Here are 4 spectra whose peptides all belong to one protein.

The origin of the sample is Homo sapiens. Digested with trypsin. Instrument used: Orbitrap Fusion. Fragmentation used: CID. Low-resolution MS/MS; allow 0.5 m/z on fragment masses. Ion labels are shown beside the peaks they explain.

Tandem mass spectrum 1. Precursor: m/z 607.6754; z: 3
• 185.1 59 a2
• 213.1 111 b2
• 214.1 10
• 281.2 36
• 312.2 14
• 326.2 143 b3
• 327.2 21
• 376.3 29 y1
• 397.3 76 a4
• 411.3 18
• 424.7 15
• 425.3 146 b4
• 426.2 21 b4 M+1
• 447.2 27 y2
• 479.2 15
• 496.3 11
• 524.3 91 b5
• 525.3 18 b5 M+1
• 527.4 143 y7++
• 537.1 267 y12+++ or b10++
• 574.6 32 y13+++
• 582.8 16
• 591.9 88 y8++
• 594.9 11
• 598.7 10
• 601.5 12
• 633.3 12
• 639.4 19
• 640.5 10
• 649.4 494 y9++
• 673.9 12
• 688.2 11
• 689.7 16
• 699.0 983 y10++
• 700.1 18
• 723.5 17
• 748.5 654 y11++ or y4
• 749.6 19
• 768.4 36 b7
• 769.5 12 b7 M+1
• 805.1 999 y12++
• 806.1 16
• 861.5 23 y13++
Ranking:
1. VLLVVDEPHADWAK(tmt): 0.99

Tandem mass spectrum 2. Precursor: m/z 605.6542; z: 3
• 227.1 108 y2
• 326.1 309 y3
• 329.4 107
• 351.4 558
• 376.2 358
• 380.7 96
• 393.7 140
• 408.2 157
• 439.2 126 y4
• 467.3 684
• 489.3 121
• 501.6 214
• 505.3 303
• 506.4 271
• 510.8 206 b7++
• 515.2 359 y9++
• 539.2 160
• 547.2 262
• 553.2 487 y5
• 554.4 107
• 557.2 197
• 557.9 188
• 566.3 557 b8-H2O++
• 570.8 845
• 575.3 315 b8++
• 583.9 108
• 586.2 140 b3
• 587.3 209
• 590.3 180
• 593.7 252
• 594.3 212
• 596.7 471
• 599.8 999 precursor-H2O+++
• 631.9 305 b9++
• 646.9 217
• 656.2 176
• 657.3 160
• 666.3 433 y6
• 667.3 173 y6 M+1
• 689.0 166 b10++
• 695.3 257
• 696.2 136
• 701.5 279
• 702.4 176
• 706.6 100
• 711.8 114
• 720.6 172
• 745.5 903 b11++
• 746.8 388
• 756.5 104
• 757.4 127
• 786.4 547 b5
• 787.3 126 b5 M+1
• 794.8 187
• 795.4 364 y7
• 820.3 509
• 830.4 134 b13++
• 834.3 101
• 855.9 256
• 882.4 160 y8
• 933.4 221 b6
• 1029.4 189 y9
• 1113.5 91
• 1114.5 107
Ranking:
1. (tmt)-VEQAEFSELNLVAH: 0.99

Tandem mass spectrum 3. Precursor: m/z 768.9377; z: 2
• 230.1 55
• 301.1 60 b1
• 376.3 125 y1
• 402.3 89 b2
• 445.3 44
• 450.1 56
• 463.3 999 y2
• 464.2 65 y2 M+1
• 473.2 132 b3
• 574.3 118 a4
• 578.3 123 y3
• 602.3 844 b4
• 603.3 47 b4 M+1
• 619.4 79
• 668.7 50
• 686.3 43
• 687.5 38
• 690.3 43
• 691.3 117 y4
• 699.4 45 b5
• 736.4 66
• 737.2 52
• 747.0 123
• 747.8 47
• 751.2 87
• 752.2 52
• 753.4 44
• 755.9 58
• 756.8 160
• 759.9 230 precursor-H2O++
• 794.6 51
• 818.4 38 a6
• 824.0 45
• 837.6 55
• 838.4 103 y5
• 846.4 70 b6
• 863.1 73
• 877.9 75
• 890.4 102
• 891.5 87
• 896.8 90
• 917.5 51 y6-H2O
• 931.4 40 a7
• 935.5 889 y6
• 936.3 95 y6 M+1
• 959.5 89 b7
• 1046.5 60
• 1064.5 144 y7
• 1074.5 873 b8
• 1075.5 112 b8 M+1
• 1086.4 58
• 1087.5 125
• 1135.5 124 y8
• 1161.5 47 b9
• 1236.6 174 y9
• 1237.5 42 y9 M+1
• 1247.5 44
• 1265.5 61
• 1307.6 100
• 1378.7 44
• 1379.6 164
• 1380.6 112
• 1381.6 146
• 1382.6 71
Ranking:
1. (tmt)-ATAEPFIDSK(tmt): 0.99

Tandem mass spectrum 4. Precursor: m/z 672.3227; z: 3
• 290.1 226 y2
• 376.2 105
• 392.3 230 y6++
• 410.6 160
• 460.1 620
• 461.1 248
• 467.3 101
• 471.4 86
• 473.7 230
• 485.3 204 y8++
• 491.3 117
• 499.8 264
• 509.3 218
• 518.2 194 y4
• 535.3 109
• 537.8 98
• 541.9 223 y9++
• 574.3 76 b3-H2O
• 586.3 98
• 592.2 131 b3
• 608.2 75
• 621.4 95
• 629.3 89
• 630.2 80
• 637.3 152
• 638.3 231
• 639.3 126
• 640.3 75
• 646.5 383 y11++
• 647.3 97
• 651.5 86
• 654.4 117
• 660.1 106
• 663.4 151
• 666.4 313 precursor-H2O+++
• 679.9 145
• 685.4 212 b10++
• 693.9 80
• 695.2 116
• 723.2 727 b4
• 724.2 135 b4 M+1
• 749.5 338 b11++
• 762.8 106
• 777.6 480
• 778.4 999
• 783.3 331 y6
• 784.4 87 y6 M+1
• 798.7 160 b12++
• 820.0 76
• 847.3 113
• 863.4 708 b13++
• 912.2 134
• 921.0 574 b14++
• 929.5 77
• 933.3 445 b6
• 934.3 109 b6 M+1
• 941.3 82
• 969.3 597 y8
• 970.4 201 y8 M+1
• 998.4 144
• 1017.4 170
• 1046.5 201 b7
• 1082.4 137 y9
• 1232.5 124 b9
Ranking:
1. (tmt)-DC(cam)SMPLIGEHQVEDR: 0.99

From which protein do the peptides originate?
Synapsin-2 (SYN2, Q92777).

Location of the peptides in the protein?
VLLVVDEPHADWAK (115-128), VEQAEFSELNLVAH (143-156), ATAEPFIDSK (302-311), DCSMPLIGEHQVEDR (389-403).

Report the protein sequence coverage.
53 of the 582 residues, or 9%.